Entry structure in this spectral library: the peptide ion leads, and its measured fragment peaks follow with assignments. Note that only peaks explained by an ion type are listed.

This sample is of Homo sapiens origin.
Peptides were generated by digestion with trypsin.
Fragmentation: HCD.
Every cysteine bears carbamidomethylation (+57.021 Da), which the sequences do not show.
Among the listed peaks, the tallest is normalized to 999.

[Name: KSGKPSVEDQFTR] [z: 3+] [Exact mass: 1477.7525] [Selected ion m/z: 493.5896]
mass, Relative intensity, Annotation
120.0802, 75, F immonium
175.1187, 225, y(1)
185.0914, 108, int(PS)
186.1233, 214, int(GK)
226.1534, 97, int(KP)
273.1549, 142, b(3)
276.1657, 242, y(2)
283.1764, 106, int(GKP)
401.2491, 100, b(4)
406.2098, 71, y(3)-NH3
423.2342, 285, y(3)
534.2639, 292, y(4)-NH3
539.7603, 160, y(9)(2+)
551.2928, 658, y(4)
666.3179, 496, y(5)
675.8337, 75, y(12)(2+)
777.3465, 122, y(6)-H2O
795.3603, 593, y(6)
894.4246, 210, y(7)
981.4534, 216, y(8)
1060.4966, 108, y(9)-H2O
1078.5129, 999, y(9)
//
Est. probability: 0.99

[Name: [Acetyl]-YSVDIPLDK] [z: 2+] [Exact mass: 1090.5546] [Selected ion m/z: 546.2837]
mass, Relative intensity, Annotation
84.0814, 82, K-NH3 immonium
86.0970, 951, L/I immonium
129.1025, 171, y(1)-H2O
136.0758, 370, Y immonium
147.1128, 170, y(1)
178.0862, 999, a(1)
183.1493, 71, int(IP-CO)
211.1440, 64, int(IP)
262.1394, 177, y(2)
265.1181, 333, a(2)
275.1025, 396, b(2)-H2O
293.1128, 251, b(2)
326.1711, 182, int(DIP)
472.2769, 732, y(4)
507.2086, 110, b(4)
585.3607, 208, y(5)
700.3878, 270, y(6)
799.4559, 248, y(7)
886.4874, 196, y(8)
//
Est. probability: 0.99